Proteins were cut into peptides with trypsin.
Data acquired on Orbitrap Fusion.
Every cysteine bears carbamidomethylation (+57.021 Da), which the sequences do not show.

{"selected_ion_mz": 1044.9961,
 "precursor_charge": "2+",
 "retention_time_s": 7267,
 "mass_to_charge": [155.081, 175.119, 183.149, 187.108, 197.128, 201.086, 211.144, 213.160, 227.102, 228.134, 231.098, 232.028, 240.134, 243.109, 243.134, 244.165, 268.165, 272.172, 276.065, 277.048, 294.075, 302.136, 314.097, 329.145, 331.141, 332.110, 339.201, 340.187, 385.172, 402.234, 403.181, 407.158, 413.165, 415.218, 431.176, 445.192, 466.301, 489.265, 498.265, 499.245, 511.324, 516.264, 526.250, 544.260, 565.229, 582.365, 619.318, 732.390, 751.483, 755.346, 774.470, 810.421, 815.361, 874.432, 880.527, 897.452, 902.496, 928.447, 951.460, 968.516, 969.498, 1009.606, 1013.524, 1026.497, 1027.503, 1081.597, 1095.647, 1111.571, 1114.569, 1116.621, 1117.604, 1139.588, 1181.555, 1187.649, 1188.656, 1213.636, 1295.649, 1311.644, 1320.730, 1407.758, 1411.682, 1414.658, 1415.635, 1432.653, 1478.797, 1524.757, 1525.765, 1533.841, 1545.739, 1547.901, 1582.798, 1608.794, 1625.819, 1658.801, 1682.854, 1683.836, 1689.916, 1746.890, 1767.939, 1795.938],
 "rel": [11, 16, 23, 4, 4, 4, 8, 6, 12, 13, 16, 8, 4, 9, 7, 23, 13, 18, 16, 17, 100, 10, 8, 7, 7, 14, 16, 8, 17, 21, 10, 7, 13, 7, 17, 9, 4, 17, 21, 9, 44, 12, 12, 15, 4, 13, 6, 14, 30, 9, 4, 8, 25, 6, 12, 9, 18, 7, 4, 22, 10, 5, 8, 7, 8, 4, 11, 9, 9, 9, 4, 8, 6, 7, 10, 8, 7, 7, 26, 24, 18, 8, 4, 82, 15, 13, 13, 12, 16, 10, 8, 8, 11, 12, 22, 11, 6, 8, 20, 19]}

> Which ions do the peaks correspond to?
y2+ 294.075; y3+ 407.158; y5+ 565.229; y12+ 1432.653; y13+ 1545.739; y14+ 1658.801; b3+ 332.110; b4+ 431.176; b5+ 544.260; b12+ 1411.682; b13+ 1524.757; b14+ 1625.819; b15+ 1682.854; b16+ 1795.938; y2-H2O+ 276.065; y12-H2O+ 1414.658; y12-NH3+ 1415.635; y16-NH3++ 928.447; b3-H2O+ 314.097; b4-H2O+ 413.165; b5-H2O+ 526.250; b14-NH3+ 1608.794; a4+ 403.181; a5+ 516.264; internal-SDV 302.136; internal-GIC 331.141; internal-SDVL 415.218; internal-PWRDAE 755.346; b13+ isotope 1525.765

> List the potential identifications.
* ESDVLLPWRDAELTGICD	99%

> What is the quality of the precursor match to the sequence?
Referenced to the computed m/z of 1044.9990, the error is -2.7 ppm.

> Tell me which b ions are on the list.
b3, b4, b5, b12, b13, b14, b15 and b16.

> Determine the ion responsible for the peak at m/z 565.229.
The m/z 565.229 peak is y5+, meaning the last 5 residues (TGICD), charge 1+.